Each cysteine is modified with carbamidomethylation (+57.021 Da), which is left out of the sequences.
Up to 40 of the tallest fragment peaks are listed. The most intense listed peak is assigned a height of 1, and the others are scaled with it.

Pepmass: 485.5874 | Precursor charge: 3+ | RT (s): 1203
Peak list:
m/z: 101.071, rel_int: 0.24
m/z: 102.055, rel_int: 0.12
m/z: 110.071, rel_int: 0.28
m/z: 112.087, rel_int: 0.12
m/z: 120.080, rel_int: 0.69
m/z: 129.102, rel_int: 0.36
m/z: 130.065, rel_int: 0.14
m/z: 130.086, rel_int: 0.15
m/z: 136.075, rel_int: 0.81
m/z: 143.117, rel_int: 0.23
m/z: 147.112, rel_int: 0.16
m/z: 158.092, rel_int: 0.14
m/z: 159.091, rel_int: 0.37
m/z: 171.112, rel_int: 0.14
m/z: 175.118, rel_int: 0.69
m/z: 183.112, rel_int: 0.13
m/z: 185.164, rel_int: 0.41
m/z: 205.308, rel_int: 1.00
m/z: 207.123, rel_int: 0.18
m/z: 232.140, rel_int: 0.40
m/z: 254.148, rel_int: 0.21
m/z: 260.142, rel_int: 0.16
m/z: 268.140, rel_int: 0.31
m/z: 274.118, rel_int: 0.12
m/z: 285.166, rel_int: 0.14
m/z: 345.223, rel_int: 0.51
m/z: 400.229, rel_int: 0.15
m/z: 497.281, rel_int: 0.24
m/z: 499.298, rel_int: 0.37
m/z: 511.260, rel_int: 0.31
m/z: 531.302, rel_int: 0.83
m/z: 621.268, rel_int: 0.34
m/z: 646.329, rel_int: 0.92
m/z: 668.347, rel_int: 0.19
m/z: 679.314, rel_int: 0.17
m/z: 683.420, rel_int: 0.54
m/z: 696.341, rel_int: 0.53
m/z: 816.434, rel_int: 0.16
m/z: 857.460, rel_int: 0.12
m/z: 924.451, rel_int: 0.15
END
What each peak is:
175.12: y1 +R
232.14: y2 +G
345.22: y3 +I
531.30: y4 +W
646.33: y5 +D
816.43: y7 +GL
285.17: b2 +QR
511.26: b4 +PE
696.34: b6 +QG
924.45: b8 +LD
158.09: y1-NH3
268.14: b2-NH3
679.31: b6-NH3
101.07: a1
668.35: a6
143.12: int. GL-CO
171.11: int. GL
102.06: immonium E
112.09: immonium R-NH3
159.09: immonium W
Ranking:
* QRPEQGLDWIGR: secure
Theoretical neutral mass: 1453.7426 Da
Mass error: -1.5 ppm
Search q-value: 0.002
Source protein: Fd (A2NXE9)
Observed mass: 1453.740 Da
Residues whose order the peaks leave open: Q1-R2, P3-E4

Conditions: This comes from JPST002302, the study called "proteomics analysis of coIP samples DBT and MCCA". Organism(s): Mus musculus. The sample: genotype: wild type; treatment: IgG control pull-down. Proteolytic enzyme: trypsin. Mass spectrometer Q Exactive, fragmentation HCD.